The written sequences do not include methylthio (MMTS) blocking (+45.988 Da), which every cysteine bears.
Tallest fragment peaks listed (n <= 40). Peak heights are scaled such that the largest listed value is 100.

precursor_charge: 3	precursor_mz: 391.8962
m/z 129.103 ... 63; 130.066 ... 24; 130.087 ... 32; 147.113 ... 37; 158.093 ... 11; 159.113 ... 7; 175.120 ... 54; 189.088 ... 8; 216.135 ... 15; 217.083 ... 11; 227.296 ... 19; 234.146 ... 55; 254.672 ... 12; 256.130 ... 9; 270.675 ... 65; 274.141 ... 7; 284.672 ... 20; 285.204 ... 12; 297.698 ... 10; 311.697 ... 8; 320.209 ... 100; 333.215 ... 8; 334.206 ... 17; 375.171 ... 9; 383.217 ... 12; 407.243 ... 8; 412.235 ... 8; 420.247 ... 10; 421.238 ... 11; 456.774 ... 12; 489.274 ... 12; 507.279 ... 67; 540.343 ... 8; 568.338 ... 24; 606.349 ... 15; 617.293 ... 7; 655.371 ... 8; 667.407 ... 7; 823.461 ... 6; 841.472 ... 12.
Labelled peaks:
507.279	y5
129.103	y1-H2O
234.146	y2
147.113	y1
130.087	y1-NH3
568.338	b4
284.672	b4++
334.206	b5++
216.135	y2-H2O
606.349	y6
285.204	b2
841.472	b7
421.238	b7++
420.247	y4
256.130	int VSS-H2O
412.235	b7-H2O++
540.343	a4
333.215	y3
274.141	int VSS
667.407	b5
823.461	b7-H2O
Sequences that fit:
1. RKPWVSSVSK (confidence 99%)
Error: +0.2 ppm
Matched intensity: 53%
Bond coverage: 7 of 9
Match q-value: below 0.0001
Measured neutral mass: 1172.667 Da
Order not shown by the fragments: R1-K2, P3-W4

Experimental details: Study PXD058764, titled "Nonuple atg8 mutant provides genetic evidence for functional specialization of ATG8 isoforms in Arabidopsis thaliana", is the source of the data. Taxon: Arabidopsis thaliana. Conditions of this sample: strain: Col-0; material: seedlings, 7-day-old; extract: streptavidin pull-down of biotinylated proteins, on-bead trypsin digest. Enzymatic digestion was performed using trypsin. MS instrument: Orbitrap Exploris 480 | fragmentation: HCD.